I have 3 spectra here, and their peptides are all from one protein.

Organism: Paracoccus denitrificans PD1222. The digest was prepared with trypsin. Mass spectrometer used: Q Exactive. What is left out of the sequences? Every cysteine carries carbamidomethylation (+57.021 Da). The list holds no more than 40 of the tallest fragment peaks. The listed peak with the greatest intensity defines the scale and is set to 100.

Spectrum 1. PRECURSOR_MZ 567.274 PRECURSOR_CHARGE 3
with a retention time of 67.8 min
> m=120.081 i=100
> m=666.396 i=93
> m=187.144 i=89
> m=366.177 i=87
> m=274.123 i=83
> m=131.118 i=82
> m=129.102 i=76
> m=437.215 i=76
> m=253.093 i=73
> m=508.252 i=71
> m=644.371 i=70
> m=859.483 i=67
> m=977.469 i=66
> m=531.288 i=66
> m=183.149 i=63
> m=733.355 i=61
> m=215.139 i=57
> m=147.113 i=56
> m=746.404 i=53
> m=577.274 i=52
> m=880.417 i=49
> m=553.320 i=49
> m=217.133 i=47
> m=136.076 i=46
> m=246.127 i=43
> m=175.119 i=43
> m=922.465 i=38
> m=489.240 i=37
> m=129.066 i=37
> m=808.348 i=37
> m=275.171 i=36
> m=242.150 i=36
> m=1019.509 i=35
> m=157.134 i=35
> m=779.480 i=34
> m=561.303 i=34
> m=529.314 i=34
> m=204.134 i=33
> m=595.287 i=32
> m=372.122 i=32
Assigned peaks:
  147.113 y1 +K
  561.303 y4 +WVE
  733.355 y6 +GD
  880.417 y7 +F
  977.469 y8 +P
  489.240 y8^2
  253.093 b2 +DH
  366.177 b3 +L
  437.215 b4 +A
  508.252 b5 +A
  595.287 b6 +S
  129.102 y1-H2O
  577.274 b6-H2O
  120.081 immonium F
First choice: DHLAASQPFGDWVEK [confident]

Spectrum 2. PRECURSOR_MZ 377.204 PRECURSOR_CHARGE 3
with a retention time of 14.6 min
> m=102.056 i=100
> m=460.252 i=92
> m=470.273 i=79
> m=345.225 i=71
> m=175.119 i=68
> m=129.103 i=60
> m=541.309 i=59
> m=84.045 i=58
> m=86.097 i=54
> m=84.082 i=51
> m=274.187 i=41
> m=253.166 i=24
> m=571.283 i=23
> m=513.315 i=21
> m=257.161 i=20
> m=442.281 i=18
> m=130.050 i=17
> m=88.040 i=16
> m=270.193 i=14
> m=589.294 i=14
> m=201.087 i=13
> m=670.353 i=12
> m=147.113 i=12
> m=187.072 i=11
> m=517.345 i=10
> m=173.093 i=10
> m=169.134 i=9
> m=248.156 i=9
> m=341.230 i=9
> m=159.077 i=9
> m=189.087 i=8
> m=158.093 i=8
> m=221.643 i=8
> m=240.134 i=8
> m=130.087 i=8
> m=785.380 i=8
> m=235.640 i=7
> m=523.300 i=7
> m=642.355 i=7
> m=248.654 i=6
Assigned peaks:
  175.119 y1 +R
  274.187 y2 +V
  345.225 y3 +A
  460.252 y4 +D
  589.294 y5 +E
  270.193 b2 +IR
  341.230 b3 +A
  470.273 b4 +E
  235.640 b4^2
  541.309 b5 +A
  670.353 b6 +E
  785.380 b7 +D
  158.093 y1-NH3
  257.161 y2-NH3
  571.283 y5-H2O
  253.166 b2-NH3
  523.300 b5-H2O
  513.315 a5
  642.355 a6
  159.077 int DA-CO
  173.093 int AE-CO
  187.072 int DA
  201.087 int AE
  84.045 immonium E-H2O
  86.097 immonium L/I
  88.040 immonium D
  102.056 immonium E
First choice: IRAEAEDAVR [confident]

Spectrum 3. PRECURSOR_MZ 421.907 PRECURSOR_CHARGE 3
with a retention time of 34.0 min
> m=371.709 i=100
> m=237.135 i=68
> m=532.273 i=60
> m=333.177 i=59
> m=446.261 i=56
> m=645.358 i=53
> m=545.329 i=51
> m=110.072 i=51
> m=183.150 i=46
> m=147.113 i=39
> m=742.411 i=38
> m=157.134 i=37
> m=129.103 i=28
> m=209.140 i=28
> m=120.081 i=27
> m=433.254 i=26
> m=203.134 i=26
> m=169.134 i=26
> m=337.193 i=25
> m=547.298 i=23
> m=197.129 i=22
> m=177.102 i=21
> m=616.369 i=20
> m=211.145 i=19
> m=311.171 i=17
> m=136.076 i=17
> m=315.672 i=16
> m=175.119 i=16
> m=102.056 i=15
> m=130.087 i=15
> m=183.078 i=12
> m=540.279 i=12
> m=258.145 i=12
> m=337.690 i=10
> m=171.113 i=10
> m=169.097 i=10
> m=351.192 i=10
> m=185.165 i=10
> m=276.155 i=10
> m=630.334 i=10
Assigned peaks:
  147.113 y1 +K
  276.155 y2 +E
  333.177 y3 +G
  446.261 y4 +L
  545.329 y5 +V
  616.369 y6 +A
  237.135 b2 +HV
  433.254 b4 +PV
  547.298 b5 +N
  129.103 y1-H2O
  130.087 y1-NH3
  258.145 y2-H2O
  630.334 b6-H2O
  315.672 b6-H2O^2
  351.192 b7-H2O^2
  209.140 a2
  169.134 int VP-CO
  171.113 int AV
  197.129 int VP
  311.171 int PVN
  102.056 immonium E
  110.072 immonium H
First choice: HVPVNTAVLGEK [confident]

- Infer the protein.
  Glutamate synthase [NADPH] large chain (Pden_0488, A1AZA6).